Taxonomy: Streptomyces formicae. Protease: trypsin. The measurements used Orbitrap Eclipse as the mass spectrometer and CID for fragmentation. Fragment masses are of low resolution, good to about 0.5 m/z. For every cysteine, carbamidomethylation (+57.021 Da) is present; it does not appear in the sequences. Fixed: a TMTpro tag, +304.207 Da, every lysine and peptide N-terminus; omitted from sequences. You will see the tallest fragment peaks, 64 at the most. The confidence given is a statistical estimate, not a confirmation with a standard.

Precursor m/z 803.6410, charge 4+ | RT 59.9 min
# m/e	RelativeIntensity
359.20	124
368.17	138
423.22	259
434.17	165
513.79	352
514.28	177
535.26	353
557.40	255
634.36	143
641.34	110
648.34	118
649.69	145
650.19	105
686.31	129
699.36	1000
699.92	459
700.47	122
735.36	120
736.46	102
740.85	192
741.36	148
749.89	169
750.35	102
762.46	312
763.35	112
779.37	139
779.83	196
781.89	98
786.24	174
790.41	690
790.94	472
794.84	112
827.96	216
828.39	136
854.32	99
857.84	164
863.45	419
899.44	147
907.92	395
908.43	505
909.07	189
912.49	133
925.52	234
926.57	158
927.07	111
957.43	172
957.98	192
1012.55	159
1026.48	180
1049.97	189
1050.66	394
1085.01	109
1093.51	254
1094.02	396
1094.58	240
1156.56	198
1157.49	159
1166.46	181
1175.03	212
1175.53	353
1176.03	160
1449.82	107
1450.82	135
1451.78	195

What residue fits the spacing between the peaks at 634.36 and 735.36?
The peaks are 101.00 apart, matching threonine (T) with residue mass 101.05.

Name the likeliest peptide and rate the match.
GTGNTQYSGQVTVGSVQSGSSYNLTDSGR
Posterior probability: 0.99
Could also be: none found

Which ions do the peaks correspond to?
y4 = 434.17, y5 = 535.26, y6 = 648.34, y7 = 762.46, y8 = 925.52, y9 = 1012.55, y11 = 1156.56, y13^2 = 686.31, y15^2 = 779.37, y18^2 = 907.92, y19^2 = 957.43, y21^2 = 1049.97, y22^2 = 1093.51, y23^2 = 1175.53, b4 = 634.36, b5 = 735.36, b6 = 863.45, b7 = 1026.48, b7^2 = 513.79, b11^2 = 699.36, b14^2 = 827.96, y7 13C = 763.35, y8 13C = 926.57, y11 13C = 1157.49

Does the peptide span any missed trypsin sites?
No site was missed.

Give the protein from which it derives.
Neutral metalloproteinase (KY5_5586c, A0A291QGJ2), residues 229 to 257.